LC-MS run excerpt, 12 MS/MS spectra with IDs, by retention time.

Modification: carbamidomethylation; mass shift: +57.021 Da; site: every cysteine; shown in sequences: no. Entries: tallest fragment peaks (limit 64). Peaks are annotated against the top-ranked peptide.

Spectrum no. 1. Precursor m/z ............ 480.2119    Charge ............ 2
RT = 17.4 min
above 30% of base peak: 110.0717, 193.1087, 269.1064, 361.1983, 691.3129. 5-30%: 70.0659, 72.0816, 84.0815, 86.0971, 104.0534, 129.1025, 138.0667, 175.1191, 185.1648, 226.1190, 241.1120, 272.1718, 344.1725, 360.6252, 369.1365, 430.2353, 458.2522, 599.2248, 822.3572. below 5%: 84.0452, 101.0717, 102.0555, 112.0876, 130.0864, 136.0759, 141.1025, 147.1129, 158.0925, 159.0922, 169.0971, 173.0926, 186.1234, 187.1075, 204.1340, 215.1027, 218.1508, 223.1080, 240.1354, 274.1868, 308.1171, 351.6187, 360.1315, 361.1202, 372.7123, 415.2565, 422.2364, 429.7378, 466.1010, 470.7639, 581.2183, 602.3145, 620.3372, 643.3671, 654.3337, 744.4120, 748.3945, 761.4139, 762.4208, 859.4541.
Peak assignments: 175.1191 y1, 361.1983 y2, 691.3129 y6, 822.3572 y7, 269.1064 b2, 599.2248 b6, 158.0925 y1-NH3, 344.1725 y2-NH3, 308.1171 b3-H2O, 581.2183 b6-H2O, 241.1120 a2, 104.0534 Imm-M, 110.0717 Imm-H, 112.0876 Imm-R-NH3, 159.0922 Imm-W
Candidates:
  HMGASDWR (high)
Mods: none
Monoisotopic mass: 958.4079 Da

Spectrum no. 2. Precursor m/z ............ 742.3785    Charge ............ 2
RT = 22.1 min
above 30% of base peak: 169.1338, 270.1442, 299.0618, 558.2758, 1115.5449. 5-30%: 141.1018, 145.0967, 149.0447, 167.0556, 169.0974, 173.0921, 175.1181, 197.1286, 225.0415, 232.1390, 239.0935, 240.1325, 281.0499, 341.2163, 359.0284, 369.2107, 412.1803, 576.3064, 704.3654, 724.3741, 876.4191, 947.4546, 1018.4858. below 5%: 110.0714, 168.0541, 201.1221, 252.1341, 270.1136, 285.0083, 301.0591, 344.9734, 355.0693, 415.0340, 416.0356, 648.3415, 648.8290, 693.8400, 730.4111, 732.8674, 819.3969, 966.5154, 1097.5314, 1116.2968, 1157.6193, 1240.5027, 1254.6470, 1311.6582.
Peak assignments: 175.1181 y1, 576.3064 y6, 704.3654 y8, 819.3969 y9, 876.4191 y10, 947.4546 y11, 1018.4858 y12, 1115.5449 y13, 558.2758 y13++, 1311.6582 y15, 173.0921 b2, 270.1442 b3, 369.2107 b4, 1097.5314 y13-H2O, 252.1341 b3-H2O, 145.0967 a2, 341.2163 a4, 141.1018 internal-AP-CO, 169.0974 internal-AP, 169.1338 internal-PV-CO, 197.1286 internal-PV, 240.1325 internal-PAA, 412.1803 internal-PAAGD
Candidates:
  TAPVPAAGDGAGTTAAR (high)
Mods: none
Monoisotopic mass: 1482.7427 Da

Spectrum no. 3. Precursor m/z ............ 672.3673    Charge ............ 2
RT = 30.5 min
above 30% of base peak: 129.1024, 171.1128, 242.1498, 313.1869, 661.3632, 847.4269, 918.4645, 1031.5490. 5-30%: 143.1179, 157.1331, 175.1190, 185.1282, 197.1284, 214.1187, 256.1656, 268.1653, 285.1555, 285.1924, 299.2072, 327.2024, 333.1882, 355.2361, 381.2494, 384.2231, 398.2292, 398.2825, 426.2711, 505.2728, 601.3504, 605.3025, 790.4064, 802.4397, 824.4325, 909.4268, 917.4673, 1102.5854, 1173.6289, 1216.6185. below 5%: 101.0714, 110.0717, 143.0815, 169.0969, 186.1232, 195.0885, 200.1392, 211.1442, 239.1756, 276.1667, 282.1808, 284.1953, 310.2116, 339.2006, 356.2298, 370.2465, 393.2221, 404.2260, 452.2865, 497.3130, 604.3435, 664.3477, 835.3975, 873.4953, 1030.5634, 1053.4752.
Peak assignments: 175.1190 y1, 276.1667 y2, 333.1882 y3, 404.2260 y4, 505.2728 y5, 604.3435 y6, 661.3632 y7, 790.4064 y8, 847.4269 y9, 918.4645 y10, 1031.5490 y11, 1102.5854 y12, 1173.6289 y13, 171.1128 b2, 242.1498 b3, 313.1869 b4, 426.2711 b5, 497.3130 b6, 143.1179 a2, 285.1924 a4, 143.0815 internal-AA, 157.1331 internal-AL-CO, 185.1282 internal-AL, 214.1187 internal-AAA, 256.1656 internal-AAL, 327.2024 internal-AAAL
Candidates:
  VAAALAGEGVTAGTR (high)
Mods: none
Monoisotopic mass: 1342.7205 Da
Looks chimeric with: AKGVLQTEHSMTEPDAFR (3+), giving 200.1392 b2, 356.2298 b4, 393.2221 y3, 605.3025 y5, 835.3975 y7

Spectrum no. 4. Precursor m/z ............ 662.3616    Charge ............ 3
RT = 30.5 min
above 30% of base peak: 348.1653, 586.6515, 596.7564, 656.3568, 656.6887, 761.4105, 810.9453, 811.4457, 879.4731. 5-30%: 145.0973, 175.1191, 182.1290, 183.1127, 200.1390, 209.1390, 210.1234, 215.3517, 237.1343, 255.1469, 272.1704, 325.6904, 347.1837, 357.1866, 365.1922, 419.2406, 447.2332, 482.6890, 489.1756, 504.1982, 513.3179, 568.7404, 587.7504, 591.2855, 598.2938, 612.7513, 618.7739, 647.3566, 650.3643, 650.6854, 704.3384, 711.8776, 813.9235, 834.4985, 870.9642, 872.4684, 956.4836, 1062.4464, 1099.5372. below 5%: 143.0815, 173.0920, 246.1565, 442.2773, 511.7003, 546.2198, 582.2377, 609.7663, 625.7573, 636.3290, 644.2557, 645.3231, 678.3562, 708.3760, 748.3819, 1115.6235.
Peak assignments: 175.1191 y1, 272.1704 y2, 442.2773 y4, 513.3179 y5, 325.6904 y6++, 834.4985 y8, 647.3566 y12++, 711.8776 y13++, 761.4105 y14++, 810.9453 y15++, 879.4731 y16++, 586.6515 y16+++, 365.1922 b3, 255.1469 y2-NH3, 870.9642 y16-NH3++, 210.1234 b2-H2O, 347.1837 b3-H2O, 348.1653 b3-NH3, 447.2332 b4-NH3, 200.1390 a2, 656.3568 precursor-H2O+++, 656.6887 precursor-NH3+++, 209.1390 internal-VH-CO, 237.1343 internal-VH, 811.4457 y15++ M+1
Candidates:
  QVHVVESTRDALHAVAPR (high)
Mods: none
Monoisotopic mass: 1984.0603 Da

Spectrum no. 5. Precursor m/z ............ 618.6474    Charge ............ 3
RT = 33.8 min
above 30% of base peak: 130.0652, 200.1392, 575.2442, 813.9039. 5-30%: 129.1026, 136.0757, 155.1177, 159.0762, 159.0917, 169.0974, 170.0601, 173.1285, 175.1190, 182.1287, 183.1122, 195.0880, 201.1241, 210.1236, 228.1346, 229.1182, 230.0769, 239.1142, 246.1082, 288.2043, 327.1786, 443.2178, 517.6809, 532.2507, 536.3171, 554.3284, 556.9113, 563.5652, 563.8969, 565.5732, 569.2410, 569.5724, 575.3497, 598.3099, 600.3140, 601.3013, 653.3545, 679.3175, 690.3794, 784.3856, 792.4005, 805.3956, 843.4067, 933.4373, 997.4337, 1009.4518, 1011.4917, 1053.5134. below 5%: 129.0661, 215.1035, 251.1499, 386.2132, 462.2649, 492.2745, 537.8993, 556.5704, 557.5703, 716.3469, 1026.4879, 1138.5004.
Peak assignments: 175.1190 y1, 443.2178 y3, 653.3545 y5, 327.1786 y5++, 784.3856 y6, 1026.4879 y9, 813.9039 y14++, 228.1346 b2, 601.3013 b11++, 1138.5004 y10-NH3, 805.3956 y14-NH3++, 210.1236 b2-H2O, 1053.5134 b10-NH3, 200.1392 a2
Candidates:
  QVPARFEGGQMPLHMR (fairly high)
Mods: none
Monoisotopic mass: 1852.9189 Da

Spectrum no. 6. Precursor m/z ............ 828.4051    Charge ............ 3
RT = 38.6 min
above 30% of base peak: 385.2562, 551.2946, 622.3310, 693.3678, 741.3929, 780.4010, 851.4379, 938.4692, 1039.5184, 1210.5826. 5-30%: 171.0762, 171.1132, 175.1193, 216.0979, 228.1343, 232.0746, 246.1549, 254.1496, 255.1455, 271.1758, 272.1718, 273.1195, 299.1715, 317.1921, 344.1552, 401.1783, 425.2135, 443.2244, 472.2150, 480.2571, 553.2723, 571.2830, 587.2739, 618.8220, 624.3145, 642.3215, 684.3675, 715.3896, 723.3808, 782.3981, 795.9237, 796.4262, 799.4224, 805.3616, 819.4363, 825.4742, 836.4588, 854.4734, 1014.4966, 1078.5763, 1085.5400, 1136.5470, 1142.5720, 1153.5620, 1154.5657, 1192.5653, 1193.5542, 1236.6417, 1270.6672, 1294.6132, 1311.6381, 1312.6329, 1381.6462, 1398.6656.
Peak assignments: 175.1193 y1, 246.1549 y2, 317.1921 y3, 480.2571 y4, 551.2946 y5, 622.3310 y6, 693.3678 y7, 780.4010 y8, 851.4379 y9, 938.4692 y10, 1039.5184 y11, 1153.5620 y12, 1210.5826 y13, 1311.6381 y14, 1398.6656 y15, 171.1132 b2, 228.1343 b3, 299.1715 b4, 443.2244 b6, 571.2830 b7, 642.3215 b8, 741.3929 b9, 854.4734 b10, 1014.4966 b11, 1085.5400 b12, 1192.5653 y13-H2O, 1193.5542 y13-NH3, 1294.6132 y14-NH3, 1381.6462 y15-NH3, 425.2135 b6-H2O, 553.2723 b7-H2O, 624.3145 b8-H2O, 723.3808 b9-H2O, 836.4588 b10-H2O, 1154.5657 b13-H2O, 1312.6329 b15-H2O, 271.1758 a4, 216.0979 internal-SQ, 232.0746 internal-CA, 273.1195 internal-GSQ, 344.1552 internal-AGSQ
Candidates:
  AVGAGSQAVICASTGNTSASAAAYAAR (high)
Mods: only the fixed ones
Monoisotopic mass: 2482.1870 Da

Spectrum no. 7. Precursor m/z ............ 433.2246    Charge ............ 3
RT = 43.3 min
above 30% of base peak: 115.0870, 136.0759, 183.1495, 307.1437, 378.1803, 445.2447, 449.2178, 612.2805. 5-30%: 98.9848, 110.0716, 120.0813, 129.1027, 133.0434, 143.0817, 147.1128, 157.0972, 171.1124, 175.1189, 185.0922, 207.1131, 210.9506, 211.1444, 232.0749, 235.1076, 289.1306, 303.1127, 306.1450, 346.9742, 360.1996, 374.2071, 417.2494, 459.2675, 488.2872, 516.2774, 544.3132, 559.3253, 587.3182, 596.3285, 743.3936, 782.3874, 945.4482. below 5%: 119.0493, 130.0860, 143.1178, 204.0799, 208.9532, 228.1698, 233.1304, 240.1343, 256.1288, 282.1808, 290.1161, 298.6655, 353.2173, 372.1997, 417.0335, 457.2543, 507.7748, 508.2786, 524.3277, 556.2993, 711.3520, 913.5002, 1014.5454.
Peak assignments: 147.1128 y1, 307.1437 y2, 378.1803 y3, 449.2178 y4, 612.2805 y5, 711.3520 y6, 782.3874 y7, 945.4482 y8, 143.0817 b2, 240.1343 b3, 353.2173 b4, 516.2774 b5, 587.3182 b6, 129.1027 y1-H2O, 130.0860 y1-NH3, 289.1306 y2-H2O, 290.1161 y2-NH3, 115.0870 a2, 488.2872 a5, 559.3253 a6, 143.1178 internal-AV-CO, 171.1124 internal-AV, 183.1495 internal-PL-CO, 204.0799 internal-AC-CO, 207.1131 internal-YA-CO, 211.1444 internal-PL, 232.0749 internal-AC, 235.1076 internal-YA, 282.1808 internal-APL, 303.1127 internal-AAC, 306.1450 internal-YAA, 374.2071 internal-PLY, 445.2447 internal-APLY, 544.3132 internal-PLYAV, 133.0434 Imm-C(cam), 136.0759 Imm-Y
Candidates:
  AAPLYAVYAACK (high)
Mods: only the fixed ones
Monoisotopic mass: 1296.6536 Da

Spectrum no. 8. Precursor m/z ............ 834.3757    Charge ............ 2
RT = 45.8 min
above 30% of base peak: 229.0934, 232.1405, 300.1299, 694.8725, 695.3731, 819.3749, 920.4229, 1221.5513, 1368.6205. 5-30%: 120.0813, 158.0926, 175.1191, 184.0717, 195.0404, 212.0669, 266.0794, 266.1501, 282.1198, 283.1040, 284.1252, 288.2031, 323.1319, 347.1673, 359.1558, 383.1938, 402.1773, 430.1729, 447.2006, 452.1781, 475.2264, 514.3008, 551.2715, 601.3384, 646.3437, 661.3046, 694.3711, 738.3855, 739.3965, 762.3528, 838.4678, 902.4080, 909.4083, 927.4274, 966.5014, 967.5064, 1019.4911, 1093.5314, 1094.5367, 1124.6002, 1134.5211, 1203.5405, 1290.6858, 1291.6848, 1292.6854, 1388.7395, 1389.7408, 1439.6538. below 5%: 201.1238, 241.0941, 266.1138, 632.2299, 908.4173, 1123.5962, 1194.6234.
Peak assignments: 175.1191 y1, 232.1405 y2, 347.1673 y3, 475.2264 y4, 661.3046 y5, 762.3528 y6, 819.3749 y7, 920.4229 y8, 1019.4911 y9, 1134.5211 y10, 1221.5513 y11, 1368.6205 y12, 1439.6538 y13, 229.0934 b2, 300.1299 b3, 447.2006 b4, 158.0926 y1-NH3, 902.4080 y8-H2O, 1203.5405 y11-H2O, 212.0669 b2-NH3, 282.1198 b3-H2O, 283.1040 b3-NH3, 430.1729 b4-NH3, 632.2299 b6-NH3, 201.1238 internal-VT, 120.0813 Imm-F
Candidates:
  NNAFSDVTGTWQDGR (high)
Mods: none
Monoisotopic mass: 1666.7336 Da
Looks chimeric with: QGPGEVTAADIAPPAGVEVHSPELR (3+), giving 288.2031 y2, 514.3008 y4, 738.3855 y6, 966.5014 y8, 1290.6858 y12

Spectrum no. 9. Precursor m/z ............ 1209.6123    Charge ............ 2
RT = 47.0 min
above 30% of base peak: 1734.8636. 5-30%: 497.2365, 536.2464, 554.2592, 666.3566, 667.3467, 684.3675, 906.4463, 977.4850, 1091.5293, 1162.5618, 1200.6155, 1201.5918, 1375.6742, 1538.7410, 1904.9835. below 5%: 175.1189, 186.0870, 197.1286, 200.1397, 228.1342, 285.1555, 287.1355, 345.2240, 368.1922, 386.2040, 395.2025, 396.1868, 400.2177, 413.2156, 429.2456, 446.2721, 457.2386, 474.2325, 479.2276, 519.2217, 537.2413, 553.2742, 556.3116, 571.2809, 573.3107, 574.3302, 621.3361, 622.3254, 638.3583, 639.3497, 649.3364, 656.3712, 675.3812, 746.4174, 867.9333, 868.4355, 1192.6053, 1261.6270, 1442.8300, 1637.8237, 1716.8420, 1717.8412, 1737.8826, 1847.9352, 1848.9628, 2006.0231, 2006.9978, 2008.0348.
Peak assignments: 175.1189 y1, 345.2240 y3, 446.2721 y4, 574.3302 y6, 675.3812 y7, 746.4174 y8, 906.4463 y9, 977.4850 y10, 1091.5293 y11, 1162.5618 y12, 1261.6270 y13, 1375.6742 y14, 1538.7410 y15, 1637.8237 y16, 1734.8636 y17, 867.9333 y17++, 1847.9352 y18, 1904.9835 y19, 2006.0231 y20, 228.1342 b2, 285.1555 b3, 413.2156 b4, 571.2809 b6, 684.3675 b7, 429.2456 y4-NH3, 1716.8420 y17-H2O, 1717.8412 y17-NH3, 395.2025 b4-H2O, 396.1868 b4-NH3, 497.2365 b5-NH3, 553.2742 b6-H2O, 554.2592 b6-NH3, 666.3566 b7-H2O, 667.3467 b7-NH3, 200.1397 a2, 656.3712 a7, 1200.6155 precursor-H2O++, 186.0870 internal-GQ, 197.1286 internal-PV, 287.1355 internal-GQT, 386.2040 internal-VGQT, 400.2177 internal-QTGI, 474.2325 internal-PVYN, 868.4355 y17++ M+1
Candidates:
  QVGQTGIPVYNVANACATGATAVR (high)
Mods: only the fixed ones
Monoisotopic mass: 2417.2121 Da

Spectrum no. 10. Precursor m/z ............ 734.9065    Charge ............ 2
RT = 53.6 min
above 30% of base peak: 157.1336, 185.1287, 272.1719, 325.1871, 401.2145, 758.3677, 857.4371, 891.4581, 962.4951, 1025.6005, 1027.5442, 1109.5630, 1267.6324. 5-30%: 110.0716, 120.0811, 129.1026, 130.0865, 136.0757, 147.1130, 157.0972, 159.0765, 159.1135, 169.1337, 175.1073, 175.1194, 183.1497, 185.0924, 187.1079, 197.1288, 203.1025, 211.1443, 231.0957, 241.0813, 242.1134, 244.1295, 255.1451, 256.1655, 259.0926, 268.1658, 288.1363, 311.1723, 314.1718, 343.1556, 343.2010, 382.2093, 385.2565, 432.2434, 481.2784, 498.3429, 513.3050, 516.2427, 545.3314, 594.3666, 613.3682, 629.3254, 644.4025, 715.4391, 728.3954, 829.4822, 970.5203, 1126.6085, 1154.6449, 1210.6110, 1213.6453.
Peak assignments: 175.1194 y1, 401.2145 y3, 516.2427 y4, 629.3254 y5, 758.3677 y6, 857.4371 y7, 970.5203 y8, 1027.5442 y9, 1126.6085 y10, 1213.6453 y11, 157.0972 b2, 256.1655 b3, 343.2010 b4, 325.1871 b4-H2O, 481.2784 b6-H2O, 594.3666 b7-H2O, 129.1026 a2, 244.1295 internal-GVS
Candidates:
  VGVSVGLVEIDPER (high)
Mods: none
Monoisotopic mass: 1467.7933 Da
Looks chimeric with: TTGTFAYDDLLPR (2+), giving 203.1025 b2, 272.1719 y2, 385.2565 y3, 498.3429 y4, 613.3682 y5, 728.3954 y6, 891.4581 y7, 962.4951 y8, 1109.5630 y9, 1210.6110 y10, 1267.6324 y11

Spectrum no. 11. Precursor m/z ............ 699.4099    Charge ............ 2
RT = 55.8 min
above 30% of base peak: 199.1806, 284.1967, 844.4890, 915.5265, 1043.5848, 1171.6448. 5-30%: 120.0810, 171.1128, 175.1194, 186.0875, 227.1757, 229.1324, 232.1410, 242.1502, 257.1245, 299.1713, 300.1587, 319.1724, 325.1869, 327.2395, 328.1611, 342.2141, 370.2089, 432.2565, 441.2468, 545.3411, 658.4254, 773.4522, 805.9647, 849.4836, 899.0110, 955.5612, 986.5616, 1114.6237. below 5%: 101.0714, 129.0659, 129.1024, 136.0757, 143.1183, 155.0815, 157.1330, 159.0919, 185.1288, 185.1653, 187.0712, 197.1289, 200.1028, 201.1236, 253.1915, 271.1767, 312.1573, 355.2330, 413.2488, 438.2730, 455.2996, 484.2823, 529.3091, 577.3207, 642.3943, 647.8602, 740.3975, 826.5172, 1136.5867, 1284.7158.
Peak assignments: 175.1194 y1, 232.1410 y2, 319.1724 y3, 432.2565 y4, 545.3411 y5, 658.4254 y6, 773.4522 y7, 844.4890 y8, 915.5265 y9, 986.5616 y10, 1043.5848 y11, 1114.6237 y12, 1171.6448 y13, 227.1757 b2, 284.1967 b3, 355.2330 b4, 740.3975 b9, 577.3207 y13-H2O++, 199.1806 a2, 327.2395 a4, 101.0714 internal-GA-CO, 129.0659 internal-GA, 143.1183 internal-IG-CO, 171.1128 internal-IG, 186.0875 internal-GAG, 187.0712 internal-AD, 200.1028 internal-AGA, 242.1502 internal-IGA, 257.1245 internal-GAGA, 299.1713 internal-IGAG
Candidates:
  LIGAGAAADLLLSGR (high)
Mods: none
Monoisotopic mass: 1396.8038 Da
Looks chimeric with: ISELEAILASPVR (2+), giving 201.1236 b2, 529.3091 y5, 642.3943 y6, 826.5172 y8, 955.5612 y9, 1284.7158 y12

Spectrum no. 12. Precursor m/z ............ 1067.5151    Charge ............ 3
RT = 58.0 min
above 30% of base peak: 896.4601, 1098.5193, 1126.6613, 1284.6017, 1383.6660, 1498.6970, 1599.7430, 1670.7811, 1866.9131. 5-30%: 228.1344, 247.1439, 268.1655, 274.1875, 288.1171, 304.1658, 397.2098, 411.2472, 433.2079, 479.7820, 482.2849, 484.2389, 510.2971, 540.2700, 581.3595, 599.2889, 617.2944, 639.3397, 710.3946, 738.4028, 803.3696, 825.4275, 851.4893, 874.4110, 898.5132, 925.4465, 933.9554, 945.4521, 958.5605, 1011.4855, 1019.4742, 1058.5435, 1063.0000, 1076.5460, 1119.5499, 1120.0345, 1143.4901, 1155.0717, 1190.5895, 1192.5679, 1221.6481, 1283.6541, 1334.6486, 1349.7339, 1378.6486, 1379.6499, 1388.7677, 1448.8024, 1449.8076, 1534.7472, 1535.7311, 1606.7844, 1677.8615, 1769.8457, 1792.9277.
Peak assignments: 274.1875 y2, 411.2472 y3, 482.2849 y4, 581.3595 y5, 710.3946 y6, 825.4275 y7, 896.4601 y8, 1011.4855 y9, 1098.5193 y10, 1284.6017 y11, 1383.6660 y12, 1498.6970 y13, 1599.7430 y14, 1670.7811 y15, 1769.8457 y16, 1866.9131 y17, 933.9554 y17++, 1019.4742 y19++, 1063.0000 y20++, 1119.5499 y21++, 1155.0717 y22++, 1190.5895 y23++, 247.1439 b2, 304.1658 b3, 433.2079 b4, 1076.5460 b10, 1334.6486 b13, 925.4465 y17-NH3++, 617.2944 b6-H2O, 803.3696 b7-H2O, 874.4110 b8-H2O, 945.4521 b9-H2O, 1058.5435 b10-H2O, 268.1655 internal-PVA, 288.1171 internal-GET, 484.2389 internal-PVATD
Candidates:
  FVGETTWAALSGNPVATDVWSDADEVAHVR (high)
Mods: none
Monoisotopic mass: 3199.5211 Da
Looks chimeric with: QVIDTQVQEQLIVELYSK (2+), giving 228.1344 b2, 397.2098 y3, 510.2971 y4, 639.3397 y5, 738.4028 y6, 851.4893 y7, 1349.7339 y11, 1448.8024 y12, 1792.9277 y15

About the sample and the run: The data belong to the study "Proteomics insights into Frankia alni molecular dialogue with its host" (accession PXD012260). organism=Frankia alni ACN14a. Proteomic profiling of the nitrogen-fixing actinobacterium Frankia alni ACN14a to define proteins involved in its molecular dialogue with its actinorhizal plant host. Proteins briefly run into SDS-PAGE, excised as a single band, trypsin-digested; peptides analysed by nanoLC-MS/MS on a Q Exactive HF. Sample details: strain: ACN14a. Proteolytic enzyme: trypsin.